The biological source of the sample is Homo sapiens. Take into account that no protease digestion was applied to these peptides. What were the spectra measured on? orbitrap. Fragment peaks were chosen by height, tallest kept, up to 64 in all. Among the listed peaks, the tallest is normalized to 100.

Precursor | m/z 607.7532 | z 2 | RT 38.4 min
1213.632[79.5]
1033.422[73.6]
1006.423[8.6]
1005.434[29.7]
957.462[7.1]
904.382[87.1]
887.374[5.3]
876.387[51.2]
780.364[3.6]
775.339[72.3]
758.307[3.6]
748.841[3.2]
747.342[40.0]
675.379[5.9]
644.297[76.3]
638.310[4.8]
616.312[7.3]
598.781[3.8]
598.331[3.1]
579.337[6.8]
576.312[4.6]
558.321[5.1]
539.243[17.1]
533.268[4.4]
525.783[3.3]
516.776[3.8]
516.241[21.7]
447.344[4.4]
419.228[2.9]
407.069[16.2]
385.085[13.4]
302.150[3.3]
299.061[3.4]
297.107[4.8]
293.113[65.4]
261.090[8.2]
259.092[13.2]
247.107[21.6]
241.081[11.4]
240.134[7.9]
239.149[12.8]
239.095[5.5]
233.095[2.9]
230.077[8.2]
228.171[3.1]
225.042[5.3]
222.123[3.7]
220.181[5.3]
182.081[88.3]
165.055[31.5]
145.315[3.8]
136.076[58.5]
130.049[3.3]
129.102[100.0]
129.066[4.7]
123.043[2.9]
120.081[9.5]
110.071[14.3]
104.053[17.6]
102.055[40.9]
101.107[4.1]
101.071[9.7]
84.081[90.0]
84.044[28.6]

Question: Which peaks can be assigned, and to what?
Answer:
mz,ion
182.081,y1
904.382,b7
644.297,b5
1033.422,b8
775.339,b6
293.113,y2-H2O
136.076,Y immonium
876.387,a7
102.055,E immonium
747.342,a6
1005.434,a8
84.044,E-H2O immonium
516.241,b4
104.053,M immonium
259.092,int EE
241.081,int EE-H2O
101.071,Q immonium
261.090,int ME
758.307,b6-NH3
233.095,int ME-CO

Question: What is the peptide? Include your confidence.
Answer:
1. RTEEQMEEY (confidence 0.99)